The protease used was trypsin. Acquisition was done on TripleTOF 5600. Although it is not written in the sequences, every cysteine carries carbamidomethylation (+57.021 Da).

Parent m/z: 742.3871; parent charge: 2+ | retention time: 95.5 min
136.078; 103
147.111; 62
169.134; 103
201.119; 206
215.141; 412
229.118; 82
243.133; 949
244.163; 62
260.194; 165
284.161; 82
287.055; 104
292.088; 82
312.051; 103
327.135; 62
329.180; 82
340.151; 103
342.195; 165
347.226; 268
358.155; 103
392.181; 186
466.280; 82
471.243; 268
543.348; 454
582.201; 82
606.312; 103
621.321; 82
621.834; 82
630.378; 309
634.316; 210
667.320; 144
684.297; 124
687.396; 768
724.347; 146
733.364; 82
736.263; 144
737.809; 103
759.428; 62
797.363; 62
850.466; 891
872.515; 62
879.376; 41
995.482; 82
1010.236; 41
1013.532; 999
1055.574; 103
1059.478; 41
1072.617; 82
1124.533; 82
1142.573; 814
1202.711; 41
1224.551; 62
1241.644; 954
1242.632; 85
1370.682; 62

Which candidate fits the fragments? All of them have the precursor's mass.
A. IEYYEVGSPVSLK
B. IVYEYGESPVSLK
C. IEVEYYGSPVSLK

IEVEYYGSPVSLK, listed as C. Number of matched b and y ions: 11 for A, 7 for B and 16 for C.

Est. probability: 99%
Peak identities: 136.078 is Imm-Y | 147.111 is y1 | 215.141 is a2 | 229.118 is int. EV | 243.133 is b2 | 260.194 is y2 | 284.161 is int. SPV | 327.135 is int. YY | 347.226 is y3 | 392.181 is int. VEY | 471.243 is b4 | 543.348 is y5 | 606.312 is a5 | 621.321 is y11^2+ | 630.378 is y6 | 634.316 is b5 | 687.396 is y7 | 797.363 is b6 | 850.466 is y8 | 1013.532 is y9 | 1142.573 is y10 | 1241.644 is y11 | 1370.682 is y12